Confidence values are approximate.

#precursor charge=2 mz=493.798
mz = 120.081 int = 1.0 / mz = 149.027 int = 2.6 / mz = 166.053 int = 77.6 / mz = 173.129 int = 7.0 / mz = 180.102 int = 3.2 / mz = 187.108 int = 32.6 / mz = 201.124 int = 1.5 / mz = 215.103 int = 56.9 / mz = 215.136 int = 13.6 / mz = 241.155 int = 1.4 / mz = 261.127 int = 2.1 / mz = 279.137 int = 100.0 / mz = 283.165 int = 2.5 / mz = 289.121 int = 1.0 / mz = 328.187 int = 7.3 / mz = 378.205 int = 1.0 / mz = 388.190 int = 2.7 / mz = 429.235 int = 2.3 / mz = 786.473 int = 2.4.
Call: unknown
Measured neutral mass: 985.581 Da

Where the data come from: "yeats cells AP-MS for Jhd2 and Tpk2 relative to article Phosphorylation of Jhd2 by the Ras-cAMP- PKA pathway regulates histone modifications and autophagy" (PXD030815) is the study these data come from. Taxon: Saccharomyces cerevisiae. Sample conditions: material: affinity-purified protein complexes from cell lysate; medium: YPD rich medium; time: grown to OD600 1.0; extract: anti-FLAG or IgG bead affinity purification, on-bead trypsin digest. Digestion of the proteins employed trypsin. For these measurements the instrument was Q Exactive HF and fragmentation was done by HCD.